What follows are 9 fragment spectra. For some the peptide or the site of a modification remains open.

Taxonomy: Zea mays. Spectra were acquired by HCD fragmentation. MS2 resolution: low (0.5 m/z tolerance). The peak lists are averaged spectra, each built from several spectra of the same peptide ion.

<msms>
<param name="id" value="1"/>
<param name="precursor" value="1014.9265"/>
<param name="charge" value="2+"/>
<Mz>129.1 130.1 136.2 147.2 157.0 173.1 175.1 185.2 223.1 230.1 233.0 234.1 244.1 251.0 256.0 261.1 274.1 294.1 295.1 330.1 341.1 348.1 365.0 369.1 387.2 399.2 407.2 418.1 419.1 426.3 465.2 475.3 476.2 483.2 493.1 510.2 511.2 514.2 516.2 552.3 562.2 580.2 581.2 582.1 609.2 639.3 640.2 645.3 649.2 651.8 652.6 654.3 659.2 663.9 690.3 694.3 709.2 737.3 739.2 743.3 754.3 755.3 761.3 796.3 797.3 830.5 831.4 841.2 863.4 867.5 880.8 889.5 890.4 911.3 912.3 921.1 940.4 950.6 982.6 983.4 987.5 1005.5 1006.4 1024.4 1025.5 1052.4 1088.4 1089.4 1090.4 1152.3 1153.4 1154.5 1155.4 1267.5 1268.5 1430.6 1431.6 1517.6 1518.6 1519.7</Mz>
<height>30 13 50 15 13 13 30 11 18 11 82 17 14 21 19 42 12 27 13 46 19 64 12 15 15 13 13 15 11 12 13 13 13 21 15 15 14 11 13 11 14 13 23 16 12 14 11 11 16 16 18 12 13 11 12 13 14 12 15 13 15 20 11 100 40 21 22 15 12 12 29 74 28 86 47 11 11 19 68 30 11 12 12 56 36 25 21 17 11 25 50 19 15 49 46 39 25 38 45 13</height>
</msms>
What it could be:
#1 YSPYSYN[Deamidated]EIDGSAYNER [0.95]
Order not shown by the fragments: Y1-S2, S12-A13, N15-E16
Identified fragments:
175.1  y(1)+ +R
418.1  y(3)+ +NE
581.2  y(4)+ +Y
739.2  y(6)+ +SA
796.3  y(7)+ +G
911.3  y(8)+ +D
1024.4  y(9)+ +I
1153.4  y(10)+ +E
1268.5  y(11)+ +N[Deamidated]
1431.6  y(12)+ +Y
1518.6  y(13)+ +S
251.0  b(2)+ +YS
348.1  b(3)+ +P
511.2  b(4)+ +Y
761.3  b(6)+ +SY
157.0  y(1)-H2O+
233.0  b(2)-H2O+
330.1  b(3)-H2O+
493.1  b(4)-H2O+
580.2  b(5)-H2O+
743.3  b(6)-H2O+
1430.6  b(13)-H2O+
223.1  a(2)+
483.2  a(4)+
797.3  y(7)+ 13C
912.3  y(8)+ 13C
1025.5  y(9)+ 13C
1154.5  y(10)+ 13C
1519.7  y(13)+ 13C

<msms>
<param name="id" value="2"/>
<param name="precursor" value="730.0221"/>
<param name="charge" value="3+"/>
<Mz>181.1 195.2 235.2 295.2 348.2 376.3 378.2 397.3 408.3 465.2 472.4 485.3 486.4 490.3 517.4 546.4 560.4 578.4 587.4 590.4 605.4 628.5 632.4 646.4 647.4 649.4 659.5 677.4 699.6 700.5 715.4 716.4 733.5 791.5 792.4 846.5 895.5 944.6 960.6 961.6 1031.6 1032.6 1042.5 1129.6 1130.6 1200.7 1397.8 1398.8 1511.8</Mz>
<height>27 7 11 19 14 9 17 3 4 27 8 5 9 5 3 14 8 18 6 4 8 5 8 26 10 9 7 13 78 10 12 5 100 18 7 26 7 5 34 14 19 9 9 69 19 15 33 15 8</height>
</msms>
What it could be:
#1 VSDDFINPTAPANISTSSHSK [0.90]
Order not shown by the fragments: V1-I6, P8-P11, T16-K21
Identified fragments:
646.4  y(6)+
733.5  y(7)+ +S
846.5  y(8)+ +I
960.6  y(9)+ +N
1031.6  y(10)+ +A
1397.8  y(14)+
699.6  y(14)++
1511.8  y(15)+ +N
677.4  b(6)+
791.5  b(7)+ +N
628.5  y(6)-H2O+
715.4  y(7)-H2O+
546.4  b(5)-H2O+
659.5  b(6)-H2O+
1042.5  b(10)-H2O+
649.4  a(6)+
1129.6  a(11)+
1200.7  a(12)+
647.4  y(6)+ 13C
792.4  b(7)+ 13C
1032.6  y(10)+ 13C
1398.8  y(14)+ 13C

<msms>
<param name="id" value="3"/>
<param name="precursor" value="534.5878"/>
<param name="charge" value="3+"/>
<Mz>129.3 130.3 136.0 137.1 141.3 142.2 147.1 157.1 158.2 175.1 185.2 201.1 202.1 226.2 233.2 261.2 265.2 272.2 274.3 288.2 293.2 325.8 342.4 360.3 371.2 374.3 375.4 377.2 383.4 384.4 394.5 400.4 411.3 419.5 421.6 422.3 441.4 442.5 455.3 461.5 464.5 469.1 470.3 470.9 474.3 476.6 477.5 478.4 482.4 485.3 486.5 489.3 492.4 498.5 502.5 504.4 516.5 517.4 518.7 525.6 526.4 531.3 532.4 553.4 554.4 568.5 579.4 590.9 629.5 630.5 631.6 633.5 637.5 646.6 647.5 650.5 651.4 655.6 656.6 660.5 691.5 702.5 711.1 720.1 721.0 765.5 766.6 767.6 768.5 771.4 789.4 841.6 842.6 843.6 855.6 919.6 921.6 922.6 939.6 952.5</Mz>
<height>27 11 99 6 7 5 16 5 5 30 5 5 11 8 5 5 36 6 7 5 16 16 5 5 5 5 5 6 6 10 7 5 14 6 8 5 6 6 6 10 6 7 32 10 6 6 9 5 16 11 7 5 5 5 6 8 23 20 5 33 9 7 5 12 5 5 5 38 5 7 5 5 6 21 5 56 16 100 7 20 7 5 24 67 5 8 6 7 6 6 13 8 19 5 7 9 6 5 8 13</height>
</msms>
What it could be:
#1 YEEMQRDPAAHVR [0.99]
Order not shown by the fragments: M4-Q5
Identified fragments:
175.1  y(1)+ +R
274.3  y(2)+ +V
411.3  y(3)+ +H
482.4  y(4)+ +A
553.4  y(5)+ +A
650.5  y(6)+ +P
325.8  y(6)++
765.5  y(7)+ +D
383.4  y(7)++
921.6  y(8)+ +R
461.5  y(8)++
590.9  y(10)++ +MQ
655.6  y(11)++ +E
720.1  y(12)++ +E
293.2  b(2)+ +YE
422.3  b(3)+ +E
952.5  b(7)+
646.6  y(11)-H2O++
711.1  y(12)-H2O++
265.2  a(2)+
516.5  b(8)-H2O++ or y(9)-H2O++
525.6  y(9)++ or b(8)++
136.0  immonium Y
554.4  y(5)+ 13C
651.4  y(6)+ 13C

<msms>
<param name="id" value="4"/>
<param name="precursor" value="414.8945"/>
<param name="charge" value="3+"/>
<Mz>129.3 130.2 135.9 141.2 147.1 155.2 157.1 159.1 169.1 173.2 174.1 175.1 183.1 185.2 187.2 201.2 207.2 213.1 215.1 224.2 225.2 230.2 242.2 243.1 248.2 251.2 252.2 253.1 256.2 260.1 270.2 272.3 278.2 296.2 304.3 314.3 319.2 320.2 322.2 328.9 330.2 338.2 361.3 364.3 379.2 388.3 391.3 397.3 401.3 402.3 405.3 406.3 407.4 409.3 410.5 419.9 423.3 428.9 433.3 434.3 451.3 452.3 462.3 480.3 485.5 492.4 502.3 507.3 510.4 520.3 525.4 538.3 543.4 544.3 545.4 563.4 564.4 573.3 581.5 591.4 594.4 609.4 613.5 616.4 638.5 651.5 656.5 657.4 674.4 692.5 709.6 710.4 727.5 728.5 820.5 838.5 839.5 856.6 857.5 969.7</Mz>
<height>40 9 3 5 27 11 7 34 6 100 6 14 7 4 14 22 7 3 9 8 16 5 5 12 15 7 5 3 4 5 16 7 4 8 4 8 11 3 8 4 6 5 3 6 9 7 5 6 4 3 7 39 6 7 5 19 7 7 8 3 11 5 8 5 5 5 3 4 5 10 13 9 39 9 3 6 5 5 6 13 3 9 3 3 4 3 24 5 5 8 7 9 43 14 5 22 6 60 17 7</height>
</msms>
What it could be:
#1 VSSIEALHSATK [0.99]
Order not shown by the fragments: V1-S2
Identified fragments:
147.1  y(1)+ +K
248.2  y(2)+ +T
319.2  y(3)+ +A
406.3  y(4)+ +S
543.4  y(5)+ +H
656.5  y(6)+ +L
727.5  y(7)+ +A
364.3  y(7)++
856.6  y(8)+ +E
428.9  y(8)++
969.7  y(9)+ +I
187.2  b(2)+ +VS
230.2  y(2)-H2O+
388.3  y(4)-H2O+
525.4  y(5)-H2O+
710.4  y(7)-NH3+
838.5  y(8)-H2O+
256.2  b(3)-H2O+
159.1  a(2)+
407.4  y(4)+ 13C
544.3  y(5)+ 13C
657.4  y(6)+ 13C
728.5  y(7)+ 13C
857.5  y(8)+ 13C

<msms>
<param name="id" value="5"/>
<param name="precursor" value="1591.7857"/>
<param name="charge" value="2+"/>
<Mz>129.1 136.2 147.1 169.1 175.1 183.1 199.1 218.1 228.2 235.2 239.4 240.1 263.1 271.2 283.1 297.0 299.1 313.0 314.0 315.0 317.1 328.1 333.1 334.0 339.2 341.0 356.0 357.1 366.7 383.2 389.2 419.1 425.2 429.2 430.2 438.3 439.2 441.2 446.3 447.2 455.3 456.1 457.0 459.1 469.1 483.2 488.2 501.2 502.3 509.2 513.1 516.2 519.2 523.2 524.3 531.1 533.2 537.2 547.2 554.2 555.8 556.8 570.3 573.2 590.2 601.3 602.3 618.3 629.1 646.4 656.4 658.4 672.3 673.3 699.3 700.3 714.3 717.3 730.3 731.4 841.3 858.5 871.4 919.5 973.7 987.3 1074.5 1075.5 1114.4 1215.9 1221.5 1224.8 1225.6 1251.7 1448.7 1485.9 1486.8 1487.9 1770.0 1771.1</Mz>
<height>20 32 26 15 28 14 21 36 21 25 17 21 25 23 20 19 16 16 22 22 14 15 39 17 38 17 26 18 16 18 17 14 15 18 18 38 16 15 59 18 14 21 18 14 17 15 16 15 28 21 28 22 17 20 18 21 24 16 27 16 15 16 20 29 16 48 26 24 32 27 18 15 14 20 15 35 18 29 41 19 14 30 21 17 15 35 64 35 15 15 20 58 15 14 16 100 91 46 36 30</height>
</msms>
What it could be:
#1 VYVGNLAW[Oxidation]GVDNSTLENLFSEQGQVLDAK [0.99]
Order not shown by the fragments: V1-Y2, V3-G4, G9-E16, N17-L18, Q24-V25
Identified fragments:
147.1  y(1)+ +K
218.1  y(2)+ +A
333.1  y(3)+ +D
446.3  y(4)+ +L
673.3  y(6)+ +QV
730.3  y(7)+ +G
858.5  y(8)+ +Q
987.3  y(9)+ +E
1074.5  y(10)+ +S
1221.5  y(11)+ +F
1448.7  y(13)+ +NL
263.1  b(2)+ +VY
419.1  b(4)+ +VG
533.2  b(5)+ +N
646.4  b(6)+ +L
717.3  b(7)+ +A
919.5  b(8)+ +W[Oxidation]
129.1  y(1)-H2O+
429.2  y(4)-NH3+
516.2  b(5)-NH3+
699.3  b(7)-H2O+
700.3  b(7)-NH3+
235.2  a(2)+
618.3  a(6)+
136.2  immonium Y
447.2  y(4)+ 13C
731.4  y(7)+ 13C

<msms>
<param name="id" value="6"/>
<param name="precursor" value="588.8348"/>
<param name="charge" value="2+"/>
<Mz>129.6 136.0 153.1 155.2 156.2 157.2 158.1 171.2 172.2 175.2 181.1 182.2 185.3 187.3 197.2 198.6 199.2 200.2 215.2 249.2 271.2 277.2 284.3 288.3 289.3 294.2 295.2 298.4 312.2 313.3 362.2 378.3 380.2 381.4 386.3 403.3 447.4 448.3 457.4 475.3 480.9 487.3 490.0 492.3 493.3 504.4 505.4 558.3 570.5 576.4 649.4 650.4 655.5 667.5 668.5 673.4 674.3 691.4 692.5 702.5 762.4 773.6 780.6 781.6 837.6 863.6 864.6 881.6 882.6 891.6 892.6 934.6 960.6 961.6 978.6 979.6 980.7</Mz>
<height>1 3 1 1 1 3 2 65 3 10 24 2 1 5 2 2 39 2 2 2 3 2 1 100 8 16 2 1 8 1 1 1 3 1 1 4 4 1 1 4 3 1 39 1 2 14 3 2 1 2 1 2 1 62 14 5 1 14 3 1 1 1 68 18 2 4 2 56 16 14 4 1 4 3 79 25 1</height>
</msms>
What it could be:
#1 VVPTIYTDIR [0.99]
Order not shown by the fragments: none
Identified fragments:
175.2  y(1)+ +R
288.3  y(2)+ +I
403.3  y(3)+ +D
504.4  y(4)+ +T
667.5  y(5)+ +Y
780.6  y(6)+ +I
881.6  y(7)+ +T
978.6  y(8)+ +P
490.0  y(8)++
199.2  b(2)+ +VV
673.4  b(6)+
157.2  y(1)-H2O+
271.2  y(2)-NH3+
863.6  y(7)-H2O+
960.6  y(8)-H2O+
480.9  y(8)-H2O++
181.1  b(2)-H2O+
171.2  a(2)+
505.4  y(4)+ 13C
668.5  y(5)+ 13C
674.3  b(6)+ 13C
781.6  y(6)+ 13C
882.6  y(7)+ 13C
979.6  y(8)+ 13C

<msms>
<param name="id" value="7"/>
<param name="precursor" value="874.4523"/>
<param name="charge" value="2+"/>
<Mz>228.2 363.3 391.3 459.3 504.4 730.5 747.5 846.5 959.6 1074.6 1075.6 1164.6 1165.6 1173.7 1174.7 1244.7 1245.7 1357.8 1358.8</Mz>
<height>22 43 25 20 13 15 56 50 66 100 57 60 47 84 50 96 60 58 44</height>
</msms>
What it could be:
#1 YGAVLAVDLVNTGGGEGR [0.90]
Order not shown by the fragments: Y1-V4, N11-R18
Identified fragments:
747.5  y(8)+
846.5  y(9)+ +V
959.6  y(10)+ +L
1074.6  y(11)+ +D
1173.7  y(12)+ +V
1244.7  y(13)+ +A
1357.8  y(14)+ +L
391.3  b(4)+
504.4  b(5)+ +L
730.5  y(8)-NH3+
363.3  a(4)+
1075.6  y(11)+ 13C
1174.7  y(12)+ 13C
1245.7  y(13)+ 13C
1358.8  y(14)+ 13C

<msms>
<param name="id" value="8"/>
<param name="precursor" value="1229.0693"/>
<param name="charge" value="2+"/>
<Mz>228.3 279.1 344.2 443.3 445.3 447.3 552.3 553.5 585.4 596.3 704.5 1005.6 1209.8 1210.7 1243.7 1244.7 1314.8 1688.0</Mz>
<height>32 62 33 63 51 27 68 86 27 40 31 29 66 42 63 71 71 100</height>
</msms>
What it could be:
#1 YDMDASSPFEASDMLNLQPVVK [0.60]
Identified fragments:
1243.7  y(11)+
1314.8  y(12)+ +A
1688.0  y(15)+ +PFE
279.1  b(2)+ +YD
596.3  b(5)+ +MDA
228.3  y(2)-H2O+
553.5  y(5)-NH3+
447.3  y(8)-H2O++ or y(8)-NH3++

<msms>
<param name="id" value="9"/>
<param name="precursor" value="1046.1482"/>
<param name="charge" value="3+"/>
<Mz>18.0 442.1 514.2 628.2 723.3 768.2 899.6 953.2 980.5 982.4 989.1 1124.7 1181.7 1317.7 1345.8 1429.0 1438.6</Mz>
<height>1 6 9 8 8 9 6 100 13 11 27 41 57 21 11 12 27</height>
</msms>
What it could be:
#1 YVPSDNVNSALENNSSAEEDKNAKPDNSK [0.60]
Identified fragments:
723.3  y(13)++
989.1  y(18)++
1124.7  y(21)++ +SAL
1181.7  y(22)++ +N
1345.8  y(25)++ +DNV
953.2  y(27)-H2O+++ or y(27)-NH3+++
1429.0  y(27)-H2O++ or y(27)-NH3++